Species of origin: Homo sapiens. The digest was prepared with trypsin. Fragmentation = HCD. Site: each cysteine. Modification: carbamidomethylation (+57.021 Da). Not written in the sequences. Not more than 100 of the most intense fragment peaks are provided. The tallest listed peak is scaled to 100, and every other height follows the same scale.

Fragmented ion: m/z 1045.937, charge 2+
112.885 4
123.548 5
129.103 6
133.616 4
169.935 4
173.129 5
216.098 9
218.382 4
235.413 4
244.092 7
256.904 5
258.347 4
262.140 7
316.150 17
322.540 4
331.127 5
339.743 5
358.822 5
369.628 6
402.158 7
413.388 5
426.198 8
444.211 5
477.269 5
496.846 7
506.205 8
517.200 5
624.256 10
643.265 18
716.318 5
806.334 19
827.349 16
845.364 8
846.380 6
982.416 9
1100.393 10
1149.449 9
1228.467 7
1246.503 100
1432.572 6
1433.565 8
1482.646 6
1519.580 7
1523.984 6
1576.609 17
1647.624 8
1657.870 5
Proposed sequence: GASLDAGSGEPPMDYHEDDK
Probability: 0.99
Modified residues: none; Calculated monoisotopic mass: 2089.8535 Da; Cleavages seen: 12 of 19; Source protein: Anoctamin-1 (ANO1, Q5XXA6); Taxon: Homo sapiens; Precursor neutral mass: 2089.859 Da
Peak identities: y10+ = 1246.503; y6+ = 806.334; y5+ = 643.265; y14+ = 1576.609; internal SLD = 316.150; b10-H2O+ = 827.349; b3+ = 216.098; y9+ = 1149.449; y12+ 13C = 1433.565; b5-H2O+ = 426.198; y4+ = 506.205; b10+ = 845.364; y13+ = 1519.580; y2+ = 262.140; internal DAG = 244.092; y12+ = 1432.572; y1-H2O+ = 129.103; b9+ = 716.318; b5+ = 444.211; internal DAGS = 331.127